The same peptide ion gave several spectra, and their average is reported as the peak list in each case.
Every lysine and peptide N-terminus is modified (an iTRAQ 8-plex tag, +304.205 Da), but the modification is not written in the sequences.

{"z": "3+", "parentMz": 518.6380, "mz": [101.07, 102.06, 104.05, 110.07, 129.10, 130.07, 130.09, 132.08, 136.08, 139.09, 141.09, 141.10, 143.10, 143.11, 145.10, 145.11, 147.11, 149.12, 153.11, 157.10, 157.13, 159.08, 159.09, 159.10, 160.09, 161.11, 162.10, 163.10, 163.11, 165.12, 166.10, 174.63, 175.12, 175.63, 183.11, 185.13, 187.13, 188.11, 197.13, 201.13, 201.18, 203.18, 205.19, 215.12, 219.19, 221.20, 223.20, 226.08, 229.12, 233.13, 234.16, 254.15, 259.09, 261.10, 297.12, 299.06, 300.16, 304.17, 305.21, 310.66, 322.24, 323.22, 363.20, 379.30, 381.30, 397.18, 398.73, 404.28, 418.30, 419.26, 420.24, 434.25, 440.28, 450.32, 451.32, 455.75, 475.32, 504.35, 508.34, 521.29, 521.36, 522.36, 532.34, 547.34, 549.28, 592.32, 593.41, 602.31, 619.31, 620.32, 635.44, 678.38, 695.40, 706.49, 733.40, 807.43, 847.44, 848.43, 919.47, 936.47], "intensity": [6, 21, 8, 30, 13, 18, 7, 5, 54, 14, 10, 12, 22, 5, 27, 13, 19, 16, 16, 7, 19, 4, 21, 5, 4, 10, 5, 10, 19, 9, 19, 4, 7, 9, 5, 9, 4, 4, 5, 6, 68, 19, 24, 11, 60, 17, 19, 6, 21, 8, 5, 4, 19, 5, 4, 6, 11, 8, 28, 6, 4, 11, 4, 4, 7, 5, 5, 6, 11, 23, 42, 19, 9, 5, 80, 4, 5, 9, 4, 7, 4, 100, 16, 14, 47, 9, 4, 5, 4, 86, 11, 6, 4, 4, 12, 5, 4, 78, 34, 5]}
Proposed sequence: DEALDAIAK, probability 99%
Molecular formula: C54[13C]14H116N16[15N]2O22
Matched intensity: 37%
Bonds covered: 8 of 8
Protein: ATP-dependent Clp protease ATP-binding subunit ClpX (clpX, P0A6H1)
Order not fixed by the main ion series: none
Fragment matches:
m/z 102.06: immonium E
m/z 300.16: internal-ALD
m/z 305.21: tag ion
m/z 420.24: b1
m/z 451.32: y1
m/z 504.35: y2-H2O
m/z 521.29: a2
m/z 522.36: y2
m/z 549.28: b2
m/z 592.32: a3
m/z 602.31: b3-H2O
m/z 620.32: b3
m/z 635.44: y3
m/z 733.40: b4
m/z 848.43: b5
m/z 919.47: b6

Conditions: Source species: Escherichia coli. Fragmentation technique: HCD.